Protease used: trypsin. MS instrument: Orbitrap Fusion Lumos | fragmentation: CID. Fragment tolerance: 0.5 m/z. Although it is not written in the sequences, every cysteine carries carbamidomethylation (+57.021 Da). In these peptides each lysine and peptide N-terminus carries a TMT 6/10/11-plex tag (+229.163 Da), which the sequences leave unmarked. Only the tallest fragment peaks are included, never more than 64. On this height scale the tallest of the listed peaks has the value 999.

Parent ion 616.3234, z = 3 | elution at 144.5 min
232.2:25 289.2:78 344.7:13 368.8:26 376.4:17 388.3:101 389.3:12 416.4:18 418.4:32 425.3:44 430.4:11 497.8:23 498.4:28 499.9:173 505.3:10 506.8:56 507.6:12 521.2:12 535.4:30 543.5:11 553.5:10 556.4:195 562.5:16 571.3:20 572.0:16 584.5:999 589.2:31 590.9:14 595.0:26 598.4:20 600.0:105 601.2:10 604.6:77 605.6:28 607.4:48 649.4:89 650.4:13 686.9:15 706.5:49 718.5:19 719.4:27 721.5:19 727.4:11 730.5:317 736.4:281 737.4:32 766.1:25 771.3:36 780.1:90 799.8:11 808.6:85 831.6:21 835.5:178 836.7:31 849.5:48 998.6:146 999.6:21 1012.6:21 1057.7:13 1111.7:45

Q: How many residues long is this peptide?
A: 14 residues.

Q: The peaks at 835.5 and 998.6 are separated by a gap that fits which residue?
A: The difference is 163.1, which corresponds to tyrosine (Y), residue mass 163.1.

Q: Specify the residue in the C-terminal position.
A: R, arginine.

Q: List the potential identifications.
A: LYTVEYLSNM[Oxidation]VGGR
Reliability: 99%

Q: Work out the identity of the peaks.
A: 730.5 is b10++, 736.4 is y7, 556.4 is b7++, 835.5 is b5, 499.9 is b6++, 998.6 is b6, 600.0 is b8++, 388.3 is y4, 780.1 is b11++, 649.4 is y6, 808.6 is b12++, 289.2 is y3, 506.8 is y9++, 706.5 is b4, 849.5 is y8, 607.4 is b3, 1111.7 is b7, 425.3 is y8++, 737.4 is y7 13C, 836.7 is b5 13C, 535.4 is y5, 719.4 is y7-NH3, 368.8 is y7++, 232.2 is y2, 999.6 is b6 13C, 1012.6 is y9, 571.3 is y10++, 650.4 is y6 13C, 389.3 is y4 13C

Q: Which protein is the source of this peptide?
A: Bleomycin hydrolase (BLMH, Q13867), residues 283 to 296.